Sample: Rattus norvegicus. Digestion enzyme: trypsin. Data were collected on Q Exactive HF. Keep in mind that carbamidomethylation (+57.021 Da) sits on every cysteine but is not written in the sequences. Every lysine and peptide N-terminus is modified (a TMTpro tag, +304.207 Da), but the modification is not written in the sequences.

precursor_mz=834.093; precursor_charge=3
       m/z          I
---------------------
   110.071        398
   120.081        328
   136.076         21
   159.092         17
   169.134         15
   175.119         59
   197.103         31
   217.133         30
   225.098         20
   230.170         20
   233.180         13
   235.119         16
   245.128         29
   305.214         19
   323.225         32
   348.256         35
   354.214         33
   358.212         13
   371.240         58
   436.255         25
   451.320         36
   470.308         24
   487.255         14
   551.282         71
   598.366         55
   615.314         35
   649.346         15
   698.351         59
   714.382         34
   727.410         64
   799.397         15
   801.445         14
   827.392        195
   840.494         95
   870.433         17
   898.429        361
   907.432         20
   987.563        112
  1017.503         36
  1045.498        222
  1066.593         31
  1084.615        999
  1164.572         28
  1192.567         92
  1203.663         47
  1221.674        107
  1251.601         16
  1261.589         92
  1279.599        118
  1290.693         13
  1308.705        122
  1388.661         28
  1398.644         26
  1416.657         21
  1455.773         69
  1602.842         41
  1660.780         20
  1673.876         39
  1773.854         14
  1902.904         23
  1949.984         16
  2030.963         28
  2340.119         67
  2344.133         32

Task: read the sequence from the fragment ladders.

In neutral form, the 3+ precursor at m/z 834.093 has a mass of 2499.257 Da.

The y-ion series, read from the C-terminus, with a start of 19.018 (water plus a proton):
y1 175.119: +156.101 = R
y3 371.240: +196.121 = a gap that may be P + V (this step gives no order)
y4 470.308: +99.068 = V
y5 598.366: +128.058 = Q
y6 727.410: +129.044 = E
y7 840.494: +113.084 = L/I
y8 987.563: +147.069 = F
y9 1084.615: +97.052 = P
y10 1221.674: +137.059 = H
y11 1308.705: +87.031 = S
y12 1455.773: +147.068 = F
y13 1602.842: +147.069 = F
y14 1673.876: +71.034 = A
y16 1949.984: +276.108 = a gap that may be E + F (this step gives no order)
Gap from the last y ion to MH+: 550.28 = a gap that may be D + M, after taking off the terminal +304.21 (this step gives no order)

b fragments, read from the N-terminus, starting with one proton (1.007):
b1 436.255: +435.248 = M with the terminal +304.21
b2 551.282: +115.027 = D
b3 698.351: +147.069 = F
b4 827.392: +129.041 = E
b5 898.429: +71.037 = A
b6 1045.498: +147.069 = F
b7 1192.567: +147.069 = F
b8 1279.599: +87.032 = S
b9 1416.657: +137.058 = H
b11 1660.780: +244.123 = a gap that may be F + P, or L/I + M (this step gives no order)
b12 1773.854: +113.074 = L/I
b13 1902.904: +129.050 = E
b14 2030.963: +128.059 = Q

The steps fix MDFEAFFSHPFLEQV<gap 196.121>R, where a mass stands for residues that they leave open. Any L could be I.

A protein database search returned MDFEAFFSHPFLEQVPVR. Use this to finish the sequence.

Gap 196.121 -> PV (196.121)
Peptide mass: 2499.258 Da (calculated).

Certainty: near certain
Marked peaks: [(175.119, "y1"), (371.240, "y3"), (470.308, "y4"), (598.366, "y5"), (727.410, "y6"), (840.494, "y7"), (987.563, "y8"), (1084.615, "y9"), (1221.674, "y10"), (1308.705, "y11"), (1455.773, "y12"), (1602.842, "y13"), (1673.876, "y14"), (1949.984, "y16"), (436.255, "b1"), (551.282, "b2"), (698.351, "b3"), (827.392, "b4"), (898.429, "b5"), (1045.498, "b6"), (1192.567, "b7"), (1279.599, "b8"), (1416.657, "b9"), (1660.780, "b11"), (1773.854, "b12"), (1902.904, "b13"), (2030.963, "b14"), (354.214, "y3-NH3"), (1203.663, "y10-H2O"), (1290.693, "y11-H2O"), (1261.589, "b8-H2O"), (1398.644, "b9-H2O"), (799.397, "a4"), (870.433, "a5"), (1017.503, "a6"), (1164.572, "a7"), (1251.601, "a8"), (1388.661, "a9"), (197.103, "int(SH-CO)"), (217.133, "int(PF-CO)"), (225.098, "int(SH)"), (235.119, "int(HP)"), (245.128, "int(PF)"), (358.212, "int(PFL)"), (487.255, "int(PFLE)"), (615.314, "int(PFLEQ)"), (714.382, "int(PFLEQV)"), (110.071, "imm(H)"), (120.081, "imm(F)"), (305.214, "cleaved tag")]